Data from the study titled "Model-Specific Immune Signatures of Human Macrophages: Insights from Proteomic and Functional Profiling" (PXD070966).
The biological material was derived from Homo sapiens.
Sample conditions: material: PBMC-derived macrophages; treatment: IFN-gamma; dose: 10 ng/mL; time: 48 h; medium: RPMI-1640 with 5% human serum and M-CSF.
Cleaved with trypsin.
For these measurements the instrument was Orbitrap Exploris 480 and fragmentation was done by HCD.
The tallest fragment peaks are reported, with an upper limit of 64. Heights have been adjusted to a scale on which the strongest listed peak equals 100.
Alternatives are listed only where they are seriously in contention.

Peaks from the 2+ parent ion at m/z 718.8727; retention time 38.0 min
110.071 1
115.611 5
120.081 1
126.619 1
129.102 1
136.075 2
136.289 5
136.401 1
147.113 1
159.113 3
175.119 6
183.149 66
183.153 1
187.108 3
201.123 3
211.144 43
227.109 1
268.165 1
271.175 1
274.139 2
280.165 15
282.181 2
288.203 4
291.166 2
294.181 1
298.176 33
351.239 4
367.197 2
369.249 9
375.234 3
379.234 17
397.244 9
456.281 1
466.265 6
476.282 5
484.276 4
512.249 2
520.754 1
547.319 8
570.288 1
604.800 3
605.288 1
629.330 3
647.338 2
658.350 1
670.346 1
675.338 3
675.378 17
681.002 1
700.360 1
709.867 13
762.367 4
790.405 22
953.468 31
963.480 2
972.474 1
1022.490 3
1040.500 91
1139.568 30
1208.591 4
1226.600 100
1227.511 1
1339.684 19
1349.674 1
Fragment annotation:
Y immonium 136.075
int(SV-CO) 159.113
y(1) 175.119
a(2) 183.149
int(SV) 187.108
int(LS) 201.123
b(2) 211.144
y(2)-NH3 271.175
int(SVS) 274.139
b(3)-H2O 280.165
y(2) 288.203
b(3) 298.176
a(4) 369.249
y(3) 375.234
b(4)-H2O 379.234
b(4) 397.244
a(5) 456.281
b(5)-H2O 466.265
y(4) 476.282
b(5) 484.276
y(9)++ 520.754
y(5) 547.319
y(10)++ 570.288
y(11)-H2O++ 604.800
y(11)-NH3++ 605.288
b(6)-H2O 629.330
b(6) 647.338
y(6)-NH3 658.350
y(12)++ 670.346
y(6) 675.378
precursor-H2O++ 709.867
b(7) 762.367
y(7) 790.405
y(8) 953.468
y(9)-H2O 1022.490
y(9) 1040.500
y(10) 1139.568
y(11)-H2O 1208.591
y(11) 1226.600
y(12) 1339.684
Leading candidate: PLSVSYDQATSLR (0.99)
Monoisotopic mass: 1435.7307 Da | Precursor error: +0.1 ppm | Explained intensity: 93% | Backbone bonds with an ion: 12 of 12 | Precursor neutral mass: 1435.731 Da | Residues whose order the peaks leave open: none